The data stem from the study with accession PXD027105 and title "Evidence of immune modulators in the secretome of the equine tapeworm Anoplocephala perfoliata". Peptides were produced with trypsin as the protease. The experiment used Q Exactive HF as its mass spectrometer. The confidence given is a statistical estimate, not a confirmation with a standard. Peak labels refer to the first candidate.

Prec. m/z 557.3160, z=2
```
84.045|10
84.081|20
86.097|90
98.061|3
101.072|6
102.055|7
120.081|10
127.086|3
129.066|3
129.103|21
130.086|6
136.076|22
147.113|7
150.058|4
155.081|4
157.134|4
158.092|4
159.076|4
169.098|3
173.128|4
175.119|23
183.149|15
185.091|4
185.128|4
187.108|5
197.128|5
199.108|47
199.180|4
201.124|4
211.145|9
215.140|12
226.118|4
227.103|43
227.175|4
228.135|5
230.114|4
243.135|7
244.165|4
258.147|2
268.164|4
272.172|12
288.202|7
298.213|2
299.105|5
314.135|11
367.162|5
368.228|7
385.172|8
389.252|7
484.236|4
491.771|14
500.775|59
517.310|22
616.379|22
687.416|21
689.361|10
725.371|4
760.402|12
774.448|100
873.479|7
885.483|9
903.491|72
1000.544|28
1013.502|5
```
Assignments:
immonium E-H2O	84.045
immonium L/I	86.097
immonium Q	101.072
immonium E	102.055
y(1)-NH3	158.092
internal SA	159.076
y(1)	175.119
a(2)	183.149
internal TL-H2O	197.128
internal PE-CO	199.108
b(2)	211.145
internal TL	215.140
internal PE	227.103
internal VQ	228.135
internal QT	230.114
internal SAV	258.147
y(2)	288.202
internal PES	314.135
internal PESA	385.172
y(3)	389.252
y(9)-H2O++	491.771
y(9)++	500.775
y(4)	517.310
y(5)	616.379
y(6)	687.416
y(7)	774.448
y(8)-H2O	885.483
y(8)	903.491
y(9)	1000.544
Plausible peptides:
- IPESAVQTLR, 0.99
Formula: C48H84N14O16
Theoretical neutral mass: 1112.6190 Da
Matched intensity: 74%
Precursor neutral mass: 1112.617 Da